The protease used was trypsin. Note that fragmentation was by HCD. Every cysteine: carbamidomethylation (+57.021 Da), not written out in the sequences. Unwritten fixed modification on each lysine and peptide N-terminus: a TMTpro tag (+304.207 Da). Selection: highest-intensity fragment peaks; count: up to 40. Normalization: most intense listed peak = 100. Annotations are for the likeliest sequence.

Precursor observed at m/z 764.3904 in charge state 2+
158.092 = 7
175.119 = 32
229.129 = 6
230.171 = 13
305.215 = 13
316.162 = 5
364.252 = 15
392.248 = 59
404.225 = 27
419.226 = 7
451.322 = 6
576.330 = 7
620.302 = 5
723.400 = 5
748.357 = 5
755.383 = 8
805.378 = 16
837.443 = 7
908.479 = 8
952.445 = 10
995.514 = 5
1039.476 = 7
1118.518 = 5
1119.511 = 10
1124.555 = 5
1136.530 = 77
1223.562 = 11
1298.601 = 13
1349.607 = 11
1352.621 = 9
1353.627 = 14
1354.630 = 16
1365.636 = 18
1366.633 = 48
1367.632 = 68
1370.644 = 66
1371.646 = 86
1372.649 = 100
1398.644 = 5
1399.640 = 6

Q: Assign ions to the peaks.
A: 158.092 y1-NH3 | 175.119 y1 | 229.129 y2-NH3 | 305.215 intact tag | 316.162 y3-NH3 | 364.252 a1 | 392.248 b1 | 404.225 y4 | 576.330 b3 | 620.302 y6 | 723.400 b4 | 748.357 y8 | 755.383 p-H2O²⁺ | 805.378 y9 | 837.443 b6 | 908.479 b7 | 952.445 y10 | 995.514 b8 | 1039.476 y11 | 1118.518 y12-H2O | 1119.511 y12-NH3 | 1124.555 b9 | 1136.530 y12

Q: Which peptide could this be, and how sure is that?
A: SPSFGGASEASAR (confident)

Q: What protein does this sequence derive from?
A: Trafficking protein particle complex subunit 12 (TRAPPC12, Q8WVT3), residues 182 to 194.

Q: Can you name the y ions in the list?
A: y1, y4, y6, y8, y9, y10, y11 and y12.

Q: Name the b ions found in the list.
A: b1, b3, b4, b6, b7, b8 and b9.